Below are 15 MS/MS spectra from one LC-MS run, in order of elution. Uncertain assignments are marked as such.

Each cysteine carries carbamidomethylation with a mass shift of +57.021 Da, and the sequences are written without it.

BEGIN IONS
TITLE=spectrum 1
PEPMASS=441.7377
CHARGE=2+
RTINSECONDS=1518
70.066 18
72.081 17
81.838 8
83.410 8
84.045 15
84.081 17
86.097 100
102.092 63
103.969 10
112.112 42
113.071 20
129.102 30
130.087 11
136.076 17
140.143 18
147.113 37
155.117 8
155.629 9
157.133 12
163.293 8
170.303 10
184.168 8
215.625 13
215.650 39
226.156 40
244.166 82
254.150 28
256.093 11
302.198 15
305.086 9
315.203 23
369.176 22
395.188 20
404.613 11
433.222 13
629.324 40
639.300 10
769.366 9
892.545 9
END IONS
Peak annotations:
147.113 → y1
244.166 → y2
315.203 → y3
629.324 → y6
254.150 → b2
369.176 → b3
129.102 → y1-H2O
130.087 → y1-NH3
112.112 → a1
226.156 → a2
433.222 → parent-NH3++
70.066 → imm P
84.045 → imm Q-NH3
84.081 → imm K-NH3
86.097 → imm L/I
Proposed sequence: [+26.0157]-LNDAQAPK (prob. 90%)
Mods: an acetaldehyde adduct on the N-terminus
Calculated mass: 881.4607 Da
Precursor mass error: +0.2 ppm
Protein: Immunoglobulin G-binding protein A (spa, P38507)
Stretches of unproven order: L1-N2, A4-Q5

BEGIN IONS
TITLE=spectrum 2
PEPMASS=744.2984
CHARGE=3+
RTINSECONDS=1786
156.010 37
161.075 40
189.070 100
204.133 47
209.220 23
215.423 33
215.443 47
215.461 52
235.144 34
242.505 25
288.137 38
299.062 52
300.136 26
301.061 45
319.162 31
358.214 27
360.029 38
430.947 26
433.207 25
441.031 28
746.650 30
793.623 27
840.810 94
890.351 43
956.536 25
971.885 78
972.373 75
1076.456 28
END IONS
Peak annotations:
204.133 → y2
319.162 → y3
433.207 → y4
840.810 → y14++
890.351 → y15++
971.885 → y16++
189.070 → b2
288.137 → b3
161.075 → a2
Proposed sequence: GMVYVNQNRDDDCDDNDGK picked at isotope +1 (prob. 90%)
Mods: only the fixed ones
Elemental formula: C86H132N28O38S2
Calculated mass: 2228.8699 Da
Protein: Exodeoxyribonuclease 1 (EXO1, P39875)
Stretches of unproven order: G1-M2, N6-D15, G18-K19

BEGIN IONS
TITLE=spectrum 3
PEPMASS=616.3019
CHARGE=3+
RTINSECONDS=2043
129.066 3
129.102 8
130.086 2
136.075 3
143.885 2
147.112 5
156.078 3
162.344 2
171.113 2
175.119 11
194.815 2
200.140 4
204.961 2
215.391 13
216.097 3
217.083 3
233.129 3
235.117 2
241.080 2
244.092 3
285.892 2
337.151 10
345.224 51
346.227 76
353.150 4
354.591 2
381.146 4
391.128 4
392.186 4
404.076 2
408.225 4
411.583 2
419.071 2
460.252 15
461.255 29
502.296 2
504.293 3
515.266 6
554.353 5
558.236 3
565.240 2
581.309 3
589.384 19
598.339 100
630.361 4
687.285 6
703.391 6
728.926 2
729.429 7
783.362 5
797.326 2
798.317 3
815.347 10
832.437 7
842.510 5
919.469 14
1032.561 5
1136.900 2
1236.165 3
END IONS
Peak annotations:
147.112 → y1
703.391 → y6
832.437 → y7
919.469 → y8
1032.561 → y9
171.113 → b1
558.236 → b4
687.285 → b5
815.347 → b6
129.102 → y1-H2O
130.086 → y1-NH3
797.326 → b6-H2O
798.317 → b6-NH3
Proposed sequence: [+42.0106]-KEEEEQLSEEDAKLK (prob. 40%)

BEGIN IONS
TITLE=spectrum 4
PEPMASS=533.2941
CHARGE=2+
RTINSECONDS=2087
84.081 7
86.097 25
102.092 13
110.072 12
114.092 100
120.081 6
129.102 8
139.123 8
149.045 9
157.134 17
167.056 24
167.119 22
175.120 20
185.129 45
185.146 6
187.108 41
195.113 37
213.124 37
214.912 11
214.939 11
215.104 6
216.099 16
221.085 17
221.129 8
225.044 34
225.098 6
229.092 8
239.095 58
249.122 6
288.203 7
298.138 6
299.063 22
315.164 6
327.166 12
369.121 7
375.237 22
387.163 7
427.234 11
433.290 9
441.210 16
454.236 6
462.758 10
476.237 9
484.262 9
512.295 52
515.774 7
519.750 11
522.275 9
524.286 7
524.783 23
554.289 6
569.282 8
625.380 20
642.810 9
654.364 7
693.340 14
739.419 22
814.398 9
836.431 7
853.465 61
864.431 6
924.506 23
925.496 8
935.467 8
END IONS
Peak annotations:
175.120 → y1
288.203 → y2
375.237 → y3
512.295 → y4
625.380 → y5
739.419 → y6
853.465 → y7
427.234 → y7++
924.506 → y8
462.758 → y8++
213.124 → b2
327.166 → b3
441.210 → b4
554.289 → b5
836.431 → y7-NH3
454.236 → y8-NH3++
195.113 → b2-H2O
114.092 → a1
185.129 → a2
524.286 → parent-H2O++
524.783 → parent-NH3++
225.098 → internal HS
229.092 → internal NN
86.097 → imm L/I
110.072 → imm H
Proposed sequence: [+42.0106]-VANNIHSLR (prob. 85%)
Mods: acetylation on the N-terminus
Elemental formula: C45H76N16O14
Calculated mass: 1064.5727 Da
Precursor mass error: +0.9 ppm
Protein: Exodeoxyribonuclease 1 (EXO1, P39875)
Stretches of unproven order: none

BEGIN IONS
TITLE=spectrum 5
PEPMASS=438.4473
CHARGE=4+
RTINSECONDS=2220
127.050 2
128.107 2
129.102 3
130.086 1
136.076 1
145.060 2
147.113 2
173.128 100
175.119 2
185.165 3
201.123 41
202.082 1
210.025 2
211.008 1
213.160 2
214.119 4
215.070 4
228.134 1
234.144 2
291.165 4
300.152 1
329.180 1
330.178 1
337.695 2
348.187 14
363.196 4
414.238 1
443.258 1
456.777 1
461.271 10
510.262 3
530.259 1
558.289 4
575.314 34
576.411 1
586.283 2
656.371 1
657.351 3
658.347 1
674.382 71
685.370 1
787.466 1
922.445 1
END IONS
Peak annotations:
175.119 → y1
363.196 → y3
510.262 → y4
922.445 → y7
530.259 → y8++
145.060 → a2
202.082 → a3
Proposed sequence: N[+0.9840]GGSNFNHHQFFSTR (prob. 45%) / NGGSN[+0.9840]FNHHQFFSTR (prob. 10%) / NGGSNFN[+0.9840]HHQFFSTR (prob. 5%)

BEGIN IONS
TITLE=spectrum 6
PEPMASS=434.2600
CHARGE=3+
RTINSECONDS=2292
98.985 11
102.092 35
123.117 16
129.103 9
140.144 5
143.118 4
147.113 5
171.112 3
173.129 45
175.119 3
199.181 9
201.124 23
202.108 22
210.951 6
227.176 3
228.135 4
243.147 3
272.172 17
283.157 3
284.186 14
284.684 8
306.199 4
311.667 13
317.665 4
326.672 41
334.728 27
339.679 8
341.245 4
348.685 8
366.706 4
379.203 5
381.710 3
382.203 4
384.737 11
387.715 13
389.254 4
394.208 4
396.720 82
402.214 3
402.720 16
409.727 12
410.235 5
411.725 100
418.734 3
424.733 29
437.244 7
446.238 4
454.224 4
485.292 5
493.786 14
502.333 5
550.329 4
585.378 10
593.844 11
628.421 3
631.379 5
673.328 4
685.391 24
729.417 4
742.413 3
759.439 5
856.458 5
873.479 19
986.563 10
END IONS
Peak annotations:
147.113 → y1
389.254 → y3
502.333 → y4
631.379 → y5
759.439 → y6
873.479 → y7
437.244 → y7++
986.563 → y8
493.786 → y8++
550.329 → y9++
593.844 → y10++
201.124 → b2
129.103 → y1-H2O
742.413 → y6-NH3
856.458 → y7-NH3
173.129 → a2
Proposed sequence: ISIINQELNKK picked at isotope +1 (prob. 99%)
Mods: none
Elemental formula: C57H102N16O18
Calculated mass: 1298.7558 Da
Protein: Protein RED1 (RED1, P14291)
Stretches of unproven order: N9-K10

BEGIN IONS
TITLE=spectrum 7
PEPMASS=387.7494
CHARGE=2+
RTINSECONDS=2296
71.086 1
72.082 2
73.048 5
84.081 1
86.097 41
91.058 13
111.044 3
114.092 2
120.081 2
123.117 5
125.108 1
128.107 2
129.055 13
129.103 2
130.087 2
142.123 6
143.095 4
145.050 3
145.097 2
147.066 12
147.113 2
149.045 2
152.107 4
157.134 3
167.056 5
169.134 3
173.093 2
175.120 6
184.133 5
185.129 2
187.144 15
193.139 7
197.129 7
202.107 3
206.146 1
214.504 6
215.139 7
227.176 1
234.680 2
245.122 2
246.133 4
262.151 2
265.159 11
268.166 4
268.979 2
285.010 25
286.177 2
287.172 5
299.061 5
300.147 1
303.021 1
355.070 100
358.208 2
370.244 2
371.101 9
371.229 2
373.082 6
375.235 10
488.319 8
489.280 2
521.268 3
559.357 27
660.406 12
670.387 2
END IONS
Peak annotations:
175.120 → y1
262.151 → y2
375.235 → y3
488.319 → y4
559.357 → y5
660.406 → y6
215.139 → b2
286.177 → b3
245.122 → y2-NH3
358.208 → y3-NH3
197.129 → b2-H2O
268.166 → b3-H2O
187.144 → a2
86.097 → imm L/I
Proposed sequence: LTAILSR picked at isotope +1 (prob. 95%)
Mods: none
Elemental formula: C34H64N10O10
Calculated mass: 772.4807 Da
Stretches of unproven order: none

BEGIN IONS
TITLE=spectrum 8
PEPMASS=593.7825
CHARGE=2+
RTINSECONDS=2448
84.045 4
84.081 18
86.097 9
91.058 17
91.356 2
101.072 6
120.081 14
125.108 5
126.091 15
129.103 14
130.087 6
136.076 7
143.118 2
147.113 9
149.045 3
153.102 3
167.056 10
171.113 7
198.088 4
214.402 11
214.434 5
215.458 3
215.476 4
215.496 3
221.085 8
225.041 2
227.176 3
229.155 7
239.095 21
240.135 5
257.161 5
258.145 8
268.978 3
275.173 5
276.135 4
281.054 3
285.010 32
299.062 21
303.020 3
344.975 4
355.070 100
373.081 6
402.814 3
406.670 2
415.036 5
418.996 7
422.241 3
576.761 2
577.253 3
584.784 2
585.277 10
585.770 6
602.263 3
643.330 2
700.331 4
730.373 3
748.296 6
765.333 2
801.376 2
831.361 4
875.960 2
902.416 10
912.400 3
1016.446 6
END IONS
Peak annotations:
147.113 → y1
275.173 → y2
422.241 → y3
700.331 → y5
831.361 → y6
902.416 → y7
1016.446 → y8
171.113 → b1
602.263 → b5
765.333 → b6
912.400 → b7
129.103 → y1-H2O
130.087 → y1-NH3
258.145 → y2-NH3
748.296 → b6-NH3
143.118 → a1
257.161 → a2
584.784 → parent-H2O++
585.277 → parent-NH3++
84.045 → imm Q-NH3
84.081 → imm K-NH3
101.072 → imm Q
120.081 → imm F
136.076 → imm Y
Proposed sequence: [+42.0106]-KNAMDYFQK (prob. 90%)
Mods: acetylation on the N-terminus
Elemental formula: C53H79N13O16S
Calculated mass: 1185.5488 Da
Precursor mass error: +1.3 ppm
Protein: Exodeoxyribonuclease 1 (EXO1, P39875)
Stretches of unproven order: none

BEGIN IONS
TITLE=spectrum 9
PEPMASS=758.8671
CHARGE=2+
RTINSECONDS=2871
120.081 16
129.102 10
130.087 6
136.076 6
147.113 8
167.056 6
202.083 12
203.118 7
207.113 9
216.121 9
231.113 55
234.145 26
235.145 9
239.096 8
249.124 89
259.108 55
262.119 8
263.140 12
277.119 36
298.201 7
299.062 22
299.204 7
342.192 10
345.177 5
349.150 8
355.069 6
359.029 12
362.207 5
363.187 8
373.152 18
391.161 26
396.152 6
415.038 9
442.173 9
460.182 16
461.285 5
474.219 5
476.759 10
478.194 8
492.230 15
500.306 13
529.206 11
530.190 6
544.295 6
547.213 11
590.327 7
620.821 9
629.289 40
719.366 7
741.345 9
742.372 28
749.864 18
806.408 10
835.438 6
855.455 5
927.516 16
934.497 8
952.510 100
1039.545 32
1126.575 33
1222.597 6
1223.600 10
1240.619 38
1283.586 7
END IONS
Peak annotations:
147.113 → y1
234.145 → y2
363.187 → y3
492.230 → y4
629.289 → y5
742.372 → y6
855.455 → y7
952.510 → y8
476.759 → y8++
1039.545 → y9
1126.575 → y10
1240.619 → y11
277.119 → b2
391.161 → b3
478.194 → b4
1283.586 → b11
129.102 → y1-H2O
130.087 → y1-NH3
345.177 → y3-H2O
474.219 → y4-H2O
934.497 → y8-H2O
1222.597 → y11-H2O
1223.600 → y11-NH3
259.108 → b2-H2O
373.152 → b3-H2O
460.182 → b4-H2O
547.213 → b5-H2O
249.124 → a2
749.864 → parent-H2O++
202.083 → internal NS
262.119 → internal FN
349.150 → internal FNS
396.152 → internal HEE
461.285 → internal PILH
590.327 → internal PILHE
120.081 → imm F
Proposed sequence: [+42.0106]-SFNSSPILHEESK (prob. 60%)

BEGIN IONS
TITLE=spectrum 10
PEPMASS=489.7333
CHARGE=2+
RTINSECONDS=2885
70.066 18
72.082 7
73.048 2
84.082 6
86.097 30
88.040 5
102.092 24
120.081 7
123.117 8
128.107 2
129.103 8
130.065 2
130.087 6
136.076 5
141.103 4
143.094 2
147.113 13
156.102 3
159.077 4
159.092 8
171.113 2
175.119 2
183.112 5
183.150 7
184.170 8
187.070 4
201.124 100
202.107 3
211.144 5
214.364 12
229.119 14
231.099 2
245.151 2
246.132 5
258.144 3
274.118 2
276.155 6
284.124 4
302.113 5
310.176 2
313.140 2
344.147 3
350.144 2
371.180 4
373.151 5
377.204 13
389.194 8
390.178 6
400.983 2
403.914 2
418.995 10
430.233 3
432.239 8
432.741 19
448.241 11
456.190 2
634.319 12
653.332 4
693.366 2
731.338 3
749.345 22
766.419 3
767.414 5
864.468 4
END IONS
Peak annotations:
147.113 → y1
276.155 → y2
377.204 → y3
448.241 → y4
634.319 → y5
749.345 → y6
229.119 → b2
344.147 → b3
129.103 → y1-H2O
130.087 → y1-NH3
258.144 → y2-H2O
430.233 → y4-H2O
731.338 → y6-H2O
88.040 → a1
201.124 → a2
231.099 → internal TE
274.118 → internal DW-CO
302.113 → internal DW
373.151 → internal DWA
84.082 → imm K-NH3
86.097 → imm L/I
159.092 → imm W
Proposed sequence: DLDWATEK picked at isotope +1 (prob. 99%)
Mods: none
Elemental formula: C43H64N10O16
Calculated mass: 976.4502 Da
Protein: Acetyl-coenzyme A synthetase 1 (ACS1, Q01574)
Stretches of unproven order: D1-L2

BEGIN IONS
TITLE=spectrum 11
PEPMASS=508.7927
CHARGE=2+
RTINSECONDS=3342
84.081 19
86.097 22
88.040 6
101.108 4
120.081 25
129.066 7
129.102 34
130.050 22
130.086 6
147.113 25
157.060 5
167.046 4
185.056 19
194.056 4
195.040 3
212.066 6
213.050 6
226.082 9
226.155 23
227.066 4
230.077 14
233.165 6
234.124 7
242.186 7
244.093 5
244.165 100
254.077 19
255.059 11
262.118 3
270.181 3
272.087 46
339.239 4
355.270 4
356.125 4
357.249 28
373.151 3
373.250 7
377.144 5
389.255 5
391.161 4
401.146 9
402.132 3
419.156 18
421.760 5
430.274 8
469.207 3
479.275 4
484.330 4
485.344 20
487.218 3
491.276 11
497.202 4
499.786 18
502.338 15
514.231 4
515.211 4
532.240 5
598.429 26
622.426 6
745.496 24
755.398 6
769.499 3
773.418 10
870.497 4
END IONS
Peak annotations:
147.113 → y1
244.165 → y2
357.249 → y3
485.344 → y4
598.429 → y5
745.496 → y6
373.250 → y6++
430.274 → y7++
272.087 → b2
419.156 → b3
532.240 → b4
773.418 → b6
129.102 → y1-H2O
130.086 → y1-NH3
226.155 → y2-H2O
339.239 → y3-H2O
421.760 → y7-NH3++
254.077 → b2-H2O
255.059 → b2-NH3
401.146 → b3-H2O
402.132 → b3-NH3
514.231 → b4-H2O
515.211 → b4-NH3
130.050 → a1
244.093 → a2
391.161 → a3
499.786 → parent-H2O++
234.124 → internal NF-CO
242.186 → internal IK
262.118 → internal NF
355.270 → internal IKL
389.255 → internal FIK
502.338 → internal FIKL
84.081 → imm K-NH3
86.097 → imm L/I
88.040 → imm D
101.108 → imm K
120.081 → imm F
Proposed sequence: [+42.0106]-DNFIKLPK (prob. 80%)

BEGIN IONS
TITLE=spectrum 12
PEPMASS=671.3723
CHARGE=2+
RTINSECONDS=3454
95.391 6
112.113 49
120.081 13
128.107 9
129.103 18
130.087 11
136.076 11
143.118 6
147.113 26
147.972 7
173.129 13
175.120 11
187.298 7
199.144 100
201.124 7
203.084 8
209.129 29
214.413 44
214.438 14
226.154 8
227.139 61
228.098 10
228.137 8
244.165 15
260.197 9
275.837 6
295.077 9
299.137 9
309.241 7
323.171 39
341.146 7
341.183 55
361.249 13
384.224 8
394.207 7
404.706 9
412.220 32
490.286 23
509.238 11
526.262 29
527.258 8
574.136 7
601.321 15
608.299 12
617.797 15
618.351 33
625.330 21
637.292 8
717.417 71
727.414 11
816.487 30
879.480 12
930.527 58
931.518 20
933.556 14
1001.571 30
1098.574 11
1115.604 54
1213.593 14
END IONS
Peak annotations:
147.113 → y1
260.197 → y2
361.249 → y3
490.286 → y4
618.351 → y5
717.417 → y6
816.487 → y7
930.527 → y8
1001.571 → y9
1115.604 → y10
227.139 → b2
341.183 → b3
412.220 → b4
526.262 → b5
625.330 → b6
129.103 → y1-H2O
130.087 → y1-NH3
601.321 → y5-NH3
1098.574 → y10-NH3
209.129 → b2-H2O
323.171 → b3-H2O
394.207 → b4-H2O
509.238 → b5-NH3
608.299 → b6-NH3
112.113 → a1
199.144 → a2
384.224 → a4
Proposed sequence: [+26.0157]-LSNANVVQETLK (prob. 80%)

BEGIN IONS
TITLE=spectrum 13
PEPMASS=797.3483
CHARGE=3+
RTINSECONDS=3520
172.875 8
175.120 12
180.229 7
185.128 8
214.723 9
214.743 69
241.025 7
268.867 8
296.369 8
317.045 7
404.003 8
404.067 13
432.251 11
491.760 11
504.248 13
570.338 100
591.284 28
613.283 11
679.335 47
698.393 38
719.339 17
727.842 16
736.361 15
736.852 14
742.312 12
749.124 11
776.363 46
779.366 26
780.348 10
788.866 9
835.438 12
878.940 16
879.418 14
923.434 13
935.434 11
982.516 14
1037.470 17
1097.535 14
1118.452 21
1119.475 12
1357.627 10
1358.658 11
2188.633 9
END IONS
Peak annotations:
175.120 → y1
504.248 → y5
591.284 → y6
719.339 → y7
776.363 → y8
923.434 → y9
1037.470 → y10
613.283 → b5
742.312 → b6
1118.452 → b9
Proposed sequence: M[+15.9949]HSQLENFDFSNFGQSSNAGR picked at isotope +1 (prob. 95%)
Mods: oxidation on M1
Elemental formula: C100H145N31O36S
Calculated mass: 2388.0189 Da
Protein: AP-3 complex subunit delta (APL5, Q08951)
Stretches of unproven order: M1-L5, N7-D9, F10-S11, S17-G20

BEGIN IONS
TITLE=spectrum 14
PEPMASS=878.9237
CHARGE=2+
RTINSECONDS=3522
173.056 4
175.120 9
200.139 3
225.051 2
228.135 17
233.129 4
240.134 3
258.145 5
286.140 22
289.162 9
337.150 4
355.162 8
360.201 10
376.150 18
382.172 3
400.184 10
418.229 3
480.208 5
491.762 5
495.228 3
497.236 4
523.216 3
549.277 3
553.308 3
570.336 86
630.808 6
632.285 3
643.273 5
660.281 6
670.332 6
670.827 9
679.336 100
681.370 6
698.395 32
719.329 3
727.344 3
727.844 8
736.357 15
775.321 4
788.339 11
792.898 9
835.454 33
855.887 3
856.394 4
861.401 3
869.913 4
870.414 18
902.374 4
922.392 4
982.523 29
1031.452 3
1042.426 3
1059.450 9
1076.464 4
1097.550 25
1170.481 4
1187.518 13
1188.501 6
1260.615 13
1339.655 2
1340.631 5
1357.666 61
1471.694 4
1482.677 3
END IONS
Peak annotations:
175.120 → y1
289.162 → y2
360.201 → y3
570.336 → y5
698.395 → y6
835.454 → y7
418.229 → y7++
982.523 → y8
491.762 → y8++
1097.550 → y9
549.277 → y9++
1260.615 → y10
630.808 → y10++
1357.666 → y11
679.336 → y11++
1471.694 → y12
736.357 → y12++
792.898 → y13++
173.056 → b2
286.140 → b3
400.184 → b4
497.236 → b5
775.321 → b7
922.392 → b8
1059.450 → b9
1187.518 → b10
553.308 → y5-NH3
681.370 → y6-NH3
1339.655 → y11-H2O
1340.631 → y11-NH3
670.332 → y11-H2O++
670.827 → y11-NH3++
727.344 → y12-H2O++
727.844 → y12-NH3++
382.172 → b4-H2O
480.208 → b5-NH3
643.273 → b6-NH3
1042.426 → b9-NH3
1170.481 → b10-NH3
258.145 → a3
1031.452 → a9
869.913 → parent-H2O++
870.414 → parent-NH3++
200.139 → internal LN-CO
228.135 → internal LN
376.150 → internal PYD
523.216 → internal PYDF
660.281 → internal PYDFH
788.339 → internal PYDFHQ
Proposed sequence: GDLNPYDFHQPLANR (prob. 99%)
Mods: none
Elemental formula: C78H113N23O24
Calculated mass: 1755.8329 Da
Precursor mass error: -0.0 ppm
Protein: Exodeoxyribonuclease 1 (EXO1, P39875)
Stretches of unproven order: G1-D2, P11-L12

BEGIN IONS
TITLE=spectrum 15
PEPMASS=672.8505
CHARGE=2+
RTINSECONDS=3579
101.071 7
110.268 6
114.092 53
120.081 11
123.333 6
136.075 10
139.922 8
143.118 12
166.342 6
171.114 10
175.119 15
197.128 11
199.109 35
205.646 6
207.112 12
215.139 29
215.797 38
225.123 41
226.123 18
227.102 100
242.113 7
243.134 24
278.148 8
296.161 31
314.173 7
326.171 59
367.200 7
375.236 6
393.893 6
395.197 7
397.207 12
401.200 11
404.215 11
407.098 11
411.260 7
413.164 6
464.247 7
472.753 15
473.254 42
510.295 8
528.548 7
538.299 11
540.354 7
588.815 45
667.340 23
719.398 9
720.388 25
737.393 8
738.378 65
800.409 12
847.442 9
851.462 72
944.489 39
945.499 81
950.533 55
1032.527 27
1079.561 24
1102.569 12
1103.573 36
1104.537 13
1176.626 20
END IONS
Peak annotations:
175.119 → y1
719.398 → y6
847.442 → y7
944.489 → y8
472.753 → y8++
1102.569 → y10
243.134 → b2
314.173 → b3
401.200 → b4
464.247 → y8-NH3++
225.123 → b2-H2O
296.161 → b3-H2O
114.092 → a1
215.139 → a2
101.071 → imm Q
Proposed sequence: [+42.0106]-VTASPQSLCALR (prob. 85%)
Mods: acetylation on the N-terminus
Elemental formula: C56H97N17O19S
Calculated mass: 1343.6867 Da
Precursor mass error: -0.2 ppm
Protein: Alpha-2-macroglobulin (A2M, Q7SIH1)
Stretches of unproven order: V1-T2, S7-L11

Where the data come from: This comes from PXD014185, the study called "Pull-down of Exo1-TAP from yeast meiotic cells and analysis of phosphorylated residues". Species of origin: Saccharomyces cerevisiae. Study of how the Cdc5 kinase phosphorylates the nuclease Exo1 during meiotic recombination in budding yeast. TAP-tagged Exo1 was pulled down from synchronous ndt80-deleted meiotic cells after induction of CDC5, and the gel band was analysed to map phosphorylated residues. TAP pull-down on IgG magnetic beads with benzonase, SDS-PAGE, Exo1-TAP band excised, in-gel trypsin/LysC digestion; nanoLC C18 91 min gradient, Q Exactive HF-X, top20 HCD DDA. Proteolytic enzyme: trypsin. Tandem mass spectra were obtained on Q Exactive HF-X by means of HCD fragmentation.